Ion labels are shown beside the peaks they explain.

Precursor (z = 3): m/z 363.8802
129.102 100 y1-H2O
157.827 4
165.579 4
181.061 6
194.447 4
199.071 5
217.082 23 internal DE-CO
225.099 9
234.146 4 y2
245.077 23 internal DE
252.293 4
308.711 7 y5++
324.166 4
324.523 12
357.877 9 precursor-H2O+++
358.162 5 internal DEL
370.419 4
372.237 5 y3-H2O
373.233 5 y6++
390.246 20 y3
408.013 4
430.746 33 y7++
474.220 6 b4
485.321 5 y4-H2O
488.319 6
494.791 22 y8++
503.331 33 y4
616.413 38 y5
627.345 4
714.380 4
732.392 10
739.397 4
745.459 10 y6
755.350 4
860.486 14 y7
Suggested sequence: TKDELIRSK 0.99
Calculated mass: 1088.6190 Da; Intensity explained: 80%; Cleavages seen: 7 of 8; Source protein: Tuberin (LOC113508080, A0A7E5X383); Residues: 1761-1769; Measured neutral mass: 1088.619 Da

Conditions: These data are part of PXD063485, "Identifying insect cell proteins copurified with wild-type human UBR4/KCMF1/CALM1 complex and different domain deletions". The sample originates from Trichoplusia ni. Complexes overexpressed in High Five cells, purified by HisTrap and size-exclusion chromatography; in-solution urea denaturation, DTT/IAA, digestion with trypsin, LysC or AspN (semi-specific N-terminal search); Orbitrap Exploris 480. Sample conditions: strain: High Five cells; material: purified recombinant human UBR4/KCMF1/CALM1 complex with copurified insect proteins; extract: HisTrap affinity and size-exclusion purification. Digest: trypsin. Spectra were acquired by HCD fragmentation; the instrument was Orbitrap Exploris 480.